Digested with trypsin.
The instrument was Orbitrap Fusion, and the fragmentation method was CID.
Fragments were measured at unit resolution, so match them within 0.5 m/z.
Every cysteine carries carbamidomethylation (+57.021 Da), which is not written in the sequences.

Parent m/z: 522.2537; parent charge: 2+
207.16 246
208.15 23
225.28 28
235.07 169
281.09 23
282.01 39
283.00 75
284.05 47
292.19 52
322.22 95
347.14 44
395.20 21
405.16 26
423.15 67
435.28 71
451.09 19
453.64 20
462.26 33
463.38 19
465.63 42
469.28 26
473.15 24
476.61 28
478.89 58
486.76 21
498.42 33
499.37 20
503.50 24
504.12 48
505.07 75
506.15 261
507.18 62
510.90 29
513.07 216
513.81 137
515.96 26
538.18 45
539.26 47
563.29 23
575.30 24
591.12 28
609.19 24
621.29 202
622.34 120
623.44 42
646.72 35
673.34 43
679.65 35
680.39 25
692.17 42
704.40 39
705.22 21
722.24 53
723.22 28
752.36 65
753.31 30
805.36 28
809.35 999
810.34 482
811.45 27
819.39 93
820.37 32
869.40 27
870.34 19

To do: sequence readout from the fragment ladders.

Precursor at m/z 522.2537 and 2+, hence neutral mass 1042.493 Da.

Reading the y ions from the C-terminus, with water plus a proton (19.018) as the start:
y2 322.22: +303.20 = perhaps F + R, or M(+15.99) + R (order unknown)
y3 435.28: +113.06 = L/I
y4 506.15: +70.87 = A
y5 621.29: +115.14 = D
y6 752.36: +131.07 = M
y7 809.35: +56.99 = G
Gap between the last y ion and the whole peptide (MH+): 234.15 = perhaps A + Y, or F + S, or H + P, or M(+15.99) + S (order unknown)

b series, reading in from the N-terminus, initial value a proton (1.007):
b2 235.07: +234.06 = perhaps A + Y, or F + S, or H + P, or M(+15.99) + S (order unknown)
b3 292.19: +57.12 = G
b4 423.15: +130.96 = M
b5 538.18: +115.03 = D
b6 609.19: +71.01 = A
b7 722.24: +113.05 = L/I
b8 869.40: +147.16 = F
Subtracting water and the last b ion from MH+: 156.09 = R

So far the sequence reads [234.06 Da]GMDALFR, with masses in place of the unread parts. I and L are not distinguished.

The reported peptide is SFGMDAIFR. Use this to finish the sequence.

Gap 234.06 -> SF (234.100)
Peptide mass: 1042.491 Da (calculated).

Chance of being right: 0.99
Marked peaks:
207.16 → a2
235.07 → b2
292.19 → b3
322.22 → y2
395.20 → a4
423.15 → b4
435.28 → y3
506.15 → y4
507.18 → y4 isotope
513.07 → prec-H2O^2+
538.18 → b5
591.12 → b6-H2O
609.19 → b6
621.29 → y5
722.24 → b7
723.22 → b7 isotope
752.36 → y6
753.31 → y6 isotope
809.35 → y7
810.34 → y7 isotope
869.40 → b8
870.34 → b8 isotope